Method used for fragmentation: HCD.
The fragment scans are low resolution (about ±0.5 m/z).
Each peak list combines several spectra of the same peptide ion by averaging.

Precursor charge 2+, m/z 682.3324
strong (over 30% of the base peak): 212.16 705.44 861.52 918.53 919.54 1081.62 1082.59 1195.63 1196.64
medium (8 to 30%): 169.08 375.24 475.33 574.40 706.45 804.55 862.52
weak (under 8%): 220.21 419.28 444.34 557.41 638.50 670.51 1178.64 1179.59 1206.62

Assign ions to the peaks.
ion	m/z
y_3	475.33
y_4	574.40
y_5	705.44
y_6	804.55
y_7	861.52
y_8	918.53
y_9	1081.62
y_10	1195.63
b_2	169.08
y_4-NH3	557.41
y_10-NH3	1178.64
y_5 M+1	706.45
y_7 M+1	862.52
y_8 M+1	919.54
y_9 M+1	1082.59
y_10-NH3 M+1	1179.59
y_10 M+1	1196.64

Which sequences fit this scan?
APNYGGVMVWNR
Match confidence: very high
Runners-up: -

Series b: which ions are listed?
b2.

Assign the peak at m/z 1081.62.
m/z 1081.62 is y_9: the last 9 residues (YGGVMVWNR), charge 1+.

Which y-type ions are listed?
y3, y4, y5, y6, y7, y8, y9 and y10.